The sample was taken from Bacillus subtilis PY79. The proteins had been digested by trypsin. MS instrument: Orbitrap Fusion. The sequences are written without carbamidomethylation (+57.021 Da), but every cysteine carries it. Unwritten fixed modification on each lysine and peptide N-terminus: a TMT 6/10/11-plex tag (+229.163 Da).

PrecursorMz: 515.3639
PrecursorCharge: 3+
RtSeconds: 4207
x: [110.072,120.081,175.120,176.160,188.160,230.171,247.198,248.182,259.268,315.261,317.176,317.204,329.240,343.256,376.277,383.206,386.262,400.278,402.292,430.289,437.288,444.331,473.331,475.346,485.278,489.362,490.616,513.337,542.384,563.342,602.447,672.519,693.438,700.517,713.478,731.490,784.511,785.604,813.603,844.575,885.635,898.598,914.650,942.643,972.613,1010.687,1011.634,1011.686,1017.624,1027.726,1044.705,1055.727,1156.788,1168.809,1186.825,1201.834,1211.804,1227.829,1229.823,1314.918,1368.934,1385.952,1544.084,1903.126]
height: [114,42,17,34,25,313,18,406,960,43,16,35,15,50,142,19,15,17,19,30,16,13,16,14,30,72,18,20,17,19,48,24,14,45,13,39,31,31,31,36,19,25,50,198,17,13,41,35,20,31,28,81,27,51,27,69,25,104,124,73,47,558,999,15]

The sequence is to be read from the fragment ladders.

Taking the precursor at m/z 515.3639 with its charge of 3+, we get a neutral mass of 1543.070 Da.

Take water plus a proton (19.018) as the start and read the y series from the C-terminus:
y1 376.277: +357.259 = K(+229.16)
y2 489.362: +113.085 = L/I
y3 602.447: +113.085 = L/I
y4 731.490: +129.043 = E
y5 844.575: +113.085 = L/I
y6 1201.834: +357.259 = K(+229.16)
MH+ - last y ion: 342.24 = L/I with the terminal +229.16

b series, reading in from the N-terminus, initial value a proton (1.007):
b1 343.256: +342.249 = L/I with the terminal +229.16
b2 700.517: +357.261 = K(+229.16)
b3 813.603: +113.086 = L/I
b4 942.643: +129.040 = E
b5 1055.727: +113.084 = L/I
b6 1168.809: +113.082 = L/I
What remains between the final b ion and the whole peptide (MH+, less water)? 357.26 = K(+229.16)

The spectrum matches LKLEILK, whose calculated mass is 1543.068 Da. The mass differences alone cannot distinguish L from I.

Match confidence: 99%
Peaks accounted for: 230.171 intact tag, 315.261 a1, 343.256 b1, 376.277 y1, 489.362 y2, 602.447 y3, 672.519 a2, 700.517 b2, 713.478 y4-18, 731.490 y4, 785.604 a3, 813.603 b3, 844.575 y5, 914.650 a4, 942.643 b4, 1027.726 a5, 1055.727 b5, 1168.809 b6, 1201.834 y6, 1544.084 prec